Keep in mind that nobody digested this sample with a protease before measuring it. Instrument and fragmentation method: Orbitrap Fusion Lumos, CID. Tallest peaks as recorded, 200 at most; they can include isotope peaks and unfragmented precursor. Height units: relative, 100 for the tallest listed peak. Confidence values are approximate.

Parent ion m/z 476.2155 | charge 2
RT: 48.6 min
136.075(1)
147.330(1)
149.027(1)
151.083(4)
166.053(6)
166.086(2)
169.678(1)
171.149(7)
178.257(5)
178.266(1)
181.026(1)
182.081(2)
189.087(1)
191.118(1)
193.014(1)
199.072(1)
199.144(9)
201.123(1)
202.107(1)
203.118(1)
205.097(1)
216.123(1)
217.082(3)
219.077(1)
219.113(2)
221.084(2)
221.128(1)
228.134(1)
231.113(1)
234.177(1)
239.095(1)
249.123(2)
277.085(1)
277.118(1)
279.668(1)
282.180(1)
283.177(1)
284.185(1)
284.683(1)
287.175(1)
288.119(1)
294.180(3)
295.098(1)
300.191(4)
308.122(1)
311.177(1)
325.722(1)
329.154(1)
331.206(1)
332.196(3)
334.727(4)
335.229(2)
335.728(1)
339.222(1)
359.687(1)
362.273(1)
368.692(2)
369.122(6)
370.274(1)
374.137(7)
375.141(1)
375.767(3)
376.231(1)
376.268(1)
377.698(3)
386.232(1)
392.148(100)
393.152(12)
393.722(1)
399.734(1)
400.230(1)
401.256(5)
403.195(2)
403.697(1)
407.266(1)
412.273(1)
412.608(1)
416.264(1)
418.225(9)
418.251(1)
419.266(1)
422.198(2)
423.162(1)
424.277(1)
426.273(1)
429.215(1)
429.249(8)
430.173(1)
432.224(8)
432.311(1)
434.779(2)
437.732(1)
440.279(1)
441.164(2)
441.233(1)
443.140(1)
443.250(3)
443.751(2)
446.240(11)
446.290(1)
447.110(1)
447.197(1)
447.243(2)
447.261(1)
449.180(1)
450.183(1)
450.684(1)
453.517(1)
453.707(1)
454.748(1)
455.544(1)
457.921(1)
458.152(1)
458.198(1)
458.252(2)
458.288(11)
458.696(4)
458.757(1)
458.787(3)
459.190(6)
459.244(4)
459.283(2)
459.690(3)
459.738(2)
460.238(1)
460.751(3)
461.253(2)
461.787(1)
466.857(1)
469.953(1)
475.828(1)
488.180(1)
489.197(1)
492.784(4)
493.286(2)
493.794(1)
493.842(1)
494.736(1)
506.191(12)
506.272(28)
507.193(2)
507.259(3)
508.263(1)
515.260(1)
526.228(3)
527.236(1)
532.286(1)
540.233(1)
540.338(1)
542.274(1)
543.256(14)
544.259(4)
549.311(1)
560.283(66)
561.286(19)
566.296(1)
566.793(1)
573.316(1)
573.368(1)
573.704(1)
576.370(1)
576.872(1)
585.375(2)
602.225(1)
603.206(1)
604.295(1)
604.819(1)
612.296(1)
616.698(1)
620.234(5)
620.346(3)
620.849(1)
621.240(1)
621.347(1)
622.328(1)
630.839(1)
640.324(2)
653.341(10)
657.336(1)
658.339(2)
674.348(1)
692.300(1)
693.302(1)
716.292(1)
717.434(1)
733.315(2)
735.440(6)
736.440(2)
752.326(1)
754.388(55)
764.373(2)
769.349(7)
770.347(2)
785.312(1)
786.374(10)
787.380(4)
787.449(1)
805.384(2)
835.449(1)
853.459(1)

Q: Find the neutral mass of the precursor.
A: The m/z less the proton mass (1.00728), all multiplied by 2, is 950.416 Da.

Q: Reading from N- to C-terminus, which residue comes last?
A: That is methionine (M).

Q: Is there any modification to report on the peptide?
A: The answer is yes: oxidation on M8.

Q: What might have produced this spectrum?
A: FALNNPEM[Oxidation] [confident, 99%]

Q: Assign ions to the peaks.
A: 166.053 -> y1, 295.098 -> y2, 392.148 -> y3, 506.191 -> y4, 620.234 -> y5, 733.315 -> y6, 219.113 -> b2, 332.196 -> b3, 446.240 -> b4, 560.283 -> b5, 657.336 -> b6, 786.374 -> b7, 277.085 -> y2-H2O, 374.137 -> y3-H2O, 488.180 -> y4-H2O, 602.225 -> y5-H2O, 603.206 -> y5-NH3, 716.292 -> y6-NH3, 429.215 -> b4-NH3, 542.274 -> b5-H2O, 543.256 -> b5-NH3, 769.349 -> b7-NH3, 191.118 -> a2, 532.286 -> a5, 228.134 -> int. LN, 375.141 -> y3-H2O M+1, 393.152 -> y3 M+1, 507.193 -> y4 M+1, 544.259 -> b5-NH3 M+1, 561.286 -> b5 M+1, 621.240 -> y5 M+1, 770.347 -> b7-NH3 M+1, 787.380 -> b7 M+1
Another precursor seems to contribute: SEAGTVLKF (2+), giving 166.086 -> y1, 217.082 -> b2, 288.119 -> b3, 294.180 -> y2, 407.266 -> y3, 658.339 -> b7, 735.440 -> y7